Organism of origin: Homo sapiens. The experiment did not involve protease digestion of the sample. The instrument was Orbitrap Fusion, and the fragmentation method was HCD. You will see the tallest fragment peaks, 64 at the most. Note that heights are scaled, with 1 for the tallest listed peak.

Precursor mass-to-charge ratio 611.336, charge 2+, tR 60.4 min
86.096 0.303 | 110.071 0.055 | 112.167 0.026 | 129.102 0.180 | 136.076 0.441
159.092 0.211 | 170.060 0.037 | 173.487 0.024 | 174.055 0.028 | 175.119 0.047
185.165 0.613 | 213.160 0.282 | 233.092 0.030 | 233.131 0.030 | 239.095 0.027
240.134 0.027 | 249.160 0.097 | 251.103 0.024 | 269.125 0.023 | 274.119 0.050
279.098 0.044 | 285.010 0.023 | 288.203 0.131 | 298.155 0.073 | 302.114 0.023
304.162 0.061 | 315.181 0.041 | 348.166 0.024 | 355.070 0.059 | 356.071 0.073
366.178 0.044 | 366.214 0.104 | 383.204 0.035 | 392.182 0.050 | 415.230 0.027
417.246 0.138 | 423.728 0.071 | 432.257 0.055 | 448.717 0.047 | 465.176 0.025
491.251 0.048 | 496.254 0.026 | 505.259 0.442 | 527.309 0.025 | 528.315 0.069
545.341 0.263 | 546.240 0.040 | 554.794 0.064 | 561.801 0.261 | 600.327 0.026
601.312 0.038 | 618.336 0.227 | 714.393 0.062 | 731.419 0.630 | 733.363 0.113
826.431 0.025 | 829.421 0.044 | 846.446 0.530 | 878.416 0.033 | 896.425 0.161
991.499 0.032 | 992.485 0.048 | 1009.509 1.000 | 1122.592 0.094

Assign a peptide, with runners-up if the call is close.
VLYDWKERL
Est. probability: 99%

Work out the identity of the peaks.
86.096 [imm. L/I]; 136.076 [imm. Y]; 159.092 [imm. W]; 185.165 [a2]; 213.160 [b2]; 251.103 [YD-CO internal]; 274.119 [DW-CO internal]; 279.098 [YD internal]; 288.203 [y2]; 302.114 [DW internal]; 315.181 [WK internal]; 366.214 [y5++]; 392.182 [LYD internal]; 417.246 [y3]; 423.728 [y6++]; 465.176 [YDW internal]; 491.251 [b4]; 496.254 [y7-H2O++]; 505.259 [y7++]; 528.315 [y4-NH3]; 545.341 [y4]; 561.801 [y8++]; 600.327 [WKER internal]; 714.393 [y5-NH3]; 731.419 [y5]; 829.421 [y6-NH3]; 846.446 [y6]; 991.499 [y7-H2O]; 992.485 [y7-NH3]; 1009.509 [y7]; 1122.592 [y8]

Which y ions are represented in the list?
y2, y3, y4, y5, y6, y7 and y8.

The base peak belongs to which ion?
The m/z 1009.509 peak is y7, meaning the last 7 residues (YDWKERL), charge 1+.